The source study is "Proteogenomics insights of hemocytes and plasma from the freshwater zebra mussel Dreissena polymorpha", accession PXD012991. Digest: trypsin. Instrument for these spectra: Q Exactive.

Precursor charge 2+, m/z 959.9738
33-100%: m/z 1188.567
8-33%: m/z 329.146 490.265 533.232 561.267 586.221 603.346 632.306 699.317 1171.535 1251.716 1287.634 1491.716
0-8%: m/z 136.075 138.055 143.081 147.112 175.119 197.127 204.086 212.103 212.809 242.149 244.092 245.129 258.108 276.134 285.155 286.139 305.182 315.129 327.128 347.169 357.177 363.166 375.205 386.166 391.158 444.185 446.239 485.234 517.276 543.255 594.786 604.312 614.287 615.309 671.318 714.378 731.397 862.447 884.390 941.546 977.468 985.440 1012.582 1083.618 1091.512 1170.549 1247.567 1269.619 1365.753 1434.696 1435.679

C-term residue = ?
It is lysine (K).

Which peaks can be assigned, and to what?
143.081 b2, 147.112 y1, 197.127 int VP, 212.103 int PN, 242.149 b3, 244.092 int DAG, 276.134 int AGF, 286.139 int AVD, 305.182 y3, 327.128 int PND, 357.177 b4, 375.205 int AGFV, 391.158 int DAGF, 485.234 b6, 490.265 y5, 594.786 y11(2+), 603.346 y6, 604.312 a7, 614.287 b7-H2O, 632.306 b7, 699.317 int PNDMQI, 714.378 y7-NH3, 731.397 y7, 862.447 y8, 977.468 y9, 1091.512 y10, 1170.549 y11-H2O, 1171.535 y11-NH3, 1188.567 y11, 1269.619 y12-H2O, 1287.634 y12, 1434.696 y13, 1491.716 y14

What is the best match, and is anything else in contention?
AAVDAGFVPNDMQIGQTGK, 99%
Likely co-fragmented peptide: GVSM[Oxidation]YNPAAAAQLQAAALR (2+), giving 175.119 y1, 941.546 y9, 1012.582 y10, 1083.618 y11, 1251.716 y13, 1365.753 y14